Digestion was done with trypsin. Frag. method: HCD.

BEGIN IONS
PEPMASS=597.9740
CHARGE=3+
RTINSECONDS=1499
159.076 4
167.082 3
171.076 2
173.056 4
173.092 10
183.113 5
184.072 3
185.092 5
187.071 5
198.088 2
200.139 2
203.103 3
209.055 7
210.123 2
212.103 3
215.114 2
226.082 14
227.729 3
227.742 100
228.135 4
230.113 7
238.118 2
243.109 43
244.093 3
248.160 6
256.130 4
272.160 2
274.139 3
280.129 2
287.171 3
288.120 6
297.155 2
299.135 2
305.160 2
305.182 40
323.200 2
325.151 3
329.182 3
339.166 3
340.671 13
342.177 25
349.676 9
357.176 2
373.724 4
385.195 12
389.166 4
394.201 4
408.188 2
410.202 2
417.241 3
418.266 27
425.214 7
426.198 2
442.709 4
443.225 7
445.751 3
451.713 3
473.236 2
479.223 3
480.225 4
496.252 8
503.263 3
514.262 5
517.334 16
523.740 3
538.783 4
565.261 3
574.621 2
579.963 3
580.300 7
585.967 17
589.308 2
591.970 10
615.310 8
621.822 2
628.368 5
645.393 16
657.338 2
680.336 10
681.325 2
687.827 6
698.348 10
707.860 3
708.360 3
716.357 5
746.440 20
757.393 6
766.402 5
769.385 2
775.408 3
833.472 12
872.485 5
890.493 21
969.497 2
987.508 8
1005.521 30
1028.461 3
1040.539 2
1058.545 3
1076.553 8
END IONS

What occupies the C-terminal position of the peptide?
K, that is, lysine.

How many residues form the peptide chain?
It has 18 residues.

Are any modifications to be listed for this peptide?
No, none.

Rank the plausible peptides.
NQVTATTADGSTQVIGTK
Match confidence: 0.99
Competing matches: nothing close

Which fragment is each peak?
  248.160 y2
  305.182 y3
  418.266 y4
  517.334 y5
  645.393 y6
  323.200 y6 2+
  746.440 y7
  373.724 y7 2+
  833.472 y8
  417.241 y8 2+
  890.493 y9
  445.751 y9 2+
  1005.521 y10
  503.263 y10 2+
  1076.553 y11
  538.783 y11 2+
  589.308 y12 2+
  775.408 y16 2+
  243.109 b2
  342.177 b3
  443.225 b4
  514.262 b5
  615.310 b6
  716.357 b7
  287.171 y3-H2O
  628.368 y6-NH3
  872.485 y9-H2O
  987.508 y10-H2O
  1058.545 y11-H2O
  580.300 y12-H2O 2+
  766.402 y16-H2O 2+
  226.082 b2-NH3
  325.151 b3-NH3
  425.214 b4-H2O
  426.198 b4-NH3
  496.252 b5-H2O
  698.348 b7-H2O
  769.385 b8-H2O
  1028.461 b11-H2O
  215.114 a2
  591.970 p-H2O 3+
  159.076 int(GT)
  173.056 int(DG)
  173.092 int(TA)
  185.092 int(TT-H2O)
  187.071 int(AD)
  200.139 int(QV-CO)
  203.103 int(TT)
  212.103 int(TQ-H2O)
  228.135 int(QV)
  230.113 int(TQ)
  244.093 int(ADG)
  256.130 int(TAT-H2O)
  272.160 int(VTA)
  274.139 int(TAT)
  288.120 int(TAD)
  329.182 int(QVT)
  389.166 int(TTAD)